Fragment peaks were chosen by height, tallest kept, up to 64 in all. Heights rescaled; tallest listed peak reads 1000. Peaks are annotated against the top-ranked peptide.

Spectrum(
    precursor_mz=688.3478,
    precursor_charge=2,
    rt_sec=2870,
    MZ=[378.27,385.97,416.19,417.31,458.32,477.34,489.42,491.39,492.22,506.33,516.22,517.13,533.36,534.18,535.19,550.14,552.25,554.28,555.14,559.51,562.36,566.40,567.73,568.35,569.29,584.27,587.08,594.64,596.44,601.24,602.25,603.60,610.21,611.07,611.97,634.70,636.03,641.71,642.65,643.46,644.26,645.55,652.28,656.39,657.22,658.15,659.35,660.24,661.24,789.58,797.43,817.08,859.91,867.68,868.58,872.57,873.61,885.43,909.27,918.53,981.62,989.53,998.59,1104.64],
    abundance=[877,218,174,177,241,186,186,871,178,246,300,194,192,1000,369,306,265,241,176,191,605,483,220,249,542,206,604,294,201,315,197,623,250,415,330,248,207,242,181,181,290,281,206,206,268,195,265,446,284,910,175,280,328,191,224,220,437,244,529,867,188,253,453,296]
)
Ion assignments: y(3) 378.27; b(5) 458.32; y(4) 491.39; y(4) isotope 492.22; y(5) 562.36; b(6)-H2O 569.29; y(11)++ 603.60; y(6)-NH3 659.35; y(12)++ 660.24; y(7) 789.58; b(8)-NH3 797.43; b(9) 885.43; y(8) 918.53; b(10)-NH3 981.62; y(9) 989.53; b(10) 998.59; y(10) 1104.64
Assignment: GITDAELNALC(cam)AK
Chance of being right: 0.99
Not ruled out: none in contention
Monoisotopic mass: 1374.6813 Da
Share of listed intensity explained: 38%
Protein match: EF-hand domain-containing family member C2 (TCDM_07645, V5DA42)
Location: 710-722
Measured neutral mass: 1374.681 Da
Residues whose order the peaks leave open: L7-N8, C11-K13

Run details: The sample was obtained from Trypanosoma cruzi Dm28c. The sample: strain: Dm28c; genotype: wild type. Protease: trypsin. Source instrument: LTQ Orbitrap XL ETD. The fragment scans are low resolution (about ±0.5 m/z).